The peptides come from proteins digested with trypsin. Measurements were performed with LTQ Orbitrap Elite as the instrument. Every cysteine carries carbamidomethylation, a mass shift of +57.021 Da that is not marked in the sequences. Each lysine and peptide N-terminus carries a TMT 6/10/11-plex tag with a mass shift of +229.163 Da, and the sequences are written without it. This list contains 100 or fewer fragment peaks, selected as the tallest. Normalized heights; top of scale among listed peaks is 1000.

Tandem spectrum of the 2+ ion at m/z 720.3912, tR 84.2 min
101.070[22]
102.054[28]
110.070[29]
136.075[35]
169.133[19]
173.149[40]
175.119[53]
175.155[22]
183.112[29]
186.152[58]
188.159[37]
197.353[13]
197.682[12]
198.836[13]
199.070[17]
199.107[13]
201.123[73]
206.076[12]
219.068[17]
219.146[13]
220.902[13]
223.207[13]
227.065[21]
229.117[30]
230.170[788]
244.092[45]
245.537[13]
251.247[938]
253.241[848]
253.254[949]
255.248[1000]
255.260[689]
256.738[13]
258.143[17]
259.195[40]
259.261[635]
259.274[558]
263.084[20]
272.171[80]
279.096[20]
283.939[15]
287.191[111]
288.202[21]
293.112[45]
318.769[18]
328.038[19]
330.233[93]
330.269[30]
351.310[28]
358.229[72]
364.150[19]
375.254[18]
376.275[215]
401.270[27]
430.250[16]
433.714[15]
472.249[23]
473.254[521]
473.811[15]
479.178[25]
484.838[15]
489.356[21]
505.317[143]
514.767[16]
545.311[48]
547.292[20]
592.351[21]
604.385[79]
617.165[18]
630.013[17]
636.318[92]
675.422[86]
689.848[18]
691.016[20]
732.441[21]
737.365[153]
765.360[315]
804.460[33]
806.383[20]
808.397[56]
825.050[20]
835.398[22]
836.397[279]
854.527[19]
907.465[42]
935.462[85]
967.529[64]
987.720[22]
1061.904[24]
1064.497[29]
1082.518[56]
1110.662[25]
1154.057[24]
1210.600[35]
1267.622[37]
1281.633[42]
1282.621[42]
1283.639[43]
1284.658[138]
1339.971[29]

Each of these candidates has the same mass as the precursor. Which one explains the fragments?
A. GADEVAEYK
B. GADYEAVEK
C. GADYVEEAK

Choose B, GADYEAVEK.

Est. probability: 99%
Annotation: {"230.170": "whole tag", "473.254": "b3+", "765.360": "b5+", "836.397": "b6+", "376.275": "y1+", "737.365": "a5+", "505.317": "y2+", "287.191": "b1+", "330.233": "a2+", "636.318": "b4+", "675.422": "y4+", "935.462": "b7+", "604.385": "y3+", "358.229": "b2+", "967.529": "y6+", "808.397": "a6+", "907.465": "a7+", "259.195": "a1+", "136.075": "immonium Y", "804.460": "y5+", "102.054": "immonium E", "479.178": "internal ADYE", "364.150": "internal YEA"}